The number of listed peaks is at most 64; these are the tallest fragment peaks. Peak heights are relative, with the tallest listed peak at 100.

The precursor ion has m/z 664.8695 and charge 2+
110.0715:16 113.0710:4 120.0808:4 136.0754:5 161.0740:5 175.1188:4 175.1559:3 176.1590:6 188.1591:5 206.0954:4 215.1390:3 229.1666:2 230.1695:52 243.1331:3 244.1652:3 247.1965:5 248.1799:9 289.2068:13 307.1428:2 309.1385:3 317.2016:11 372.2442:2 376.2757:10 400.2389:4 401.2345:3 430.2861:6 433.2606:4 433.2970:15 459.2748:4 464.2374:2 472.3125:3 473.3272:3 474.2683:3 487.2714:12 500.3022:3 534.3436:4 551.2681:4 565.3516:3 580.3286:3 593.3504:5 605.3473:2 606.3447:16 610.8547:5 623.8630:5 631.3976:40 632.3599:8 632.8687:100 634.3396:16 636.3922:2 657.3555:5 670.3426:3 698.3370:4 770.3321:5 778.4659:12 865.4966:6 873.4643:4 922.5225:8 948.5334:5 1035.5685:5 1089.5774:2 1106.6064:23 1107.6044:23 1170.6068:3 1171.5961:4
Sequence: (+229.16)-SM(+15.99)SFPTGK(+229.16) (firm, 99%)
Monoisotopic mass: 1327.7212 Da
Precursor mass error: +2.5 ppm
Backbone bonds with an ion: 7 of 7
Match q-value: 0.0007
Source protein: Exosome complex component 10 (EXOSC10, Q01780)
Protein positions: 866-873
Species: Homo sapiens
Neutral mass: 1327.724 Da
Order taken from the database: none
Peak assignments: 376.2757 -> y1 | 433.2970 -> y2 | 534.3436 -> y3 | 631.3976 -> y4 | 778.4659 -> y5 | 865.4966 -> y6 | 317.2016 -> b1 | 464.2374 -> b2 | 551.2681 -> b3 | 698.3370 -> b4 | 948.5334 -> y7-CH4SO | 400.2389 -> b2-CH4SO | 487.2714 -> b3-CH4SO | 634.3396 -> b4-CH4SO | 289.2068 -> a1 | 670.3426 -> a4 | 632.8687 -> precursor-CH4SO^2 | 120.0808 -> F immonium | 230.1695 -> whole tag

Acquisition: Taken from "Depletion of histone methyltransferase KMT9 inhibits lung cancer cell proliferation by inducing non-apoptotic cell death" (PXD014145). Taxonomy: Homo sapiens. The study asks what the histone methyltransferase KMT9 does in lung cancer cells. A549 lung adenocarcinoma cells were transfected with control siRNA or siRNA against KMT9alpha (4 replicates each), and proteomes were compared by TMT multiplexing alongside RNA-Seq and functional assays. Recorded for this sample: strain: A549; material: cells; time: 3 days after transfection; medium: DMEM with 10% fetal calf serum; mixed conditions: siControl and siKMT9alpha knock-down, 4 replicates each. The protease used was trypsin. For these measurements the instrument was Q Exactive and fragmentation was done by HCD.